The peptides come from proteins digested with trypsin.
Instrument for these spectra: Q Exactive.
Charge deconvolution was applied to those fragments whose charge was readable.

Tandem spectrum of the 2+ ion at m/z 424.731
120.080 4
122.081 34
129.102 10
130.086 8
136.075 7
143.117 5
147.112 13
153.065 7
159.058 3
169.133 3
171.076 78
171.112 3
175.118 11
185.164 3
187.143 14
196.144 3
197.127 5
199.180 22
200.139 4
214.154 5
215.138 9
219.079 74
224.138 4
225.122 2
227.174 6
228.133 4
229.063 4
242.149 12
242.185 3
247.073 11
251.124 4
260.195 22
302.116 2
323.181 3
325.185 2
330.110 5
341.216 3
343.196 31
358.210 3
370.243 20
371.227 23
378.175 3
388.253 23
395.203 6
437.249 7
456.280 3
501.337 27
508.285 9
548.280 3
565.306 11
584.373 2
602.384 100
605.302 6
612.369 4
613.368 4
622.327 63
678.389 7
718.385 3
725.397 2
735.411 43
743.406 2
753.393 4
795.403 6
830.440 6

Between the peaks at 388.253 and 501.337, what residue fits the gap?
The gap equals 113.084 and corresponds to leucine or isoleucine (L/I), which has a residue mass of 113.084.

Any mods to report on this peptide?
No modification to report.

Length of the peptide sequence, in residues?
It has 7 residues.

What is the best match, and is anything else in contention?
DMTIQLK
Confidence: 0.99

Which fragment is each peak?
ion	m/z
y1	147.112
y2	260.195
y3	388.253
y4	501.337
y5	602.384
b2	247.073
y1-H2O	129.102
y1-NH3	130.086
y2-H2O	242.185
y3-H2O	370.243
y3-NH3	371.227
y5-H2O	584.373
y6-H2O++	358.210
b2-H2O	229.063
b3-H2O	330.110
a2	219.079
internal-TIQ-H2O	325.185
internal-TIQ	343.196
internal-TIQL	456.280

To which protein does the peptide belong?
Probable pectate lyase 18 (At4g24780, Q9C5M8), residues 134 to 140; it is shared, with other genes numbering 7.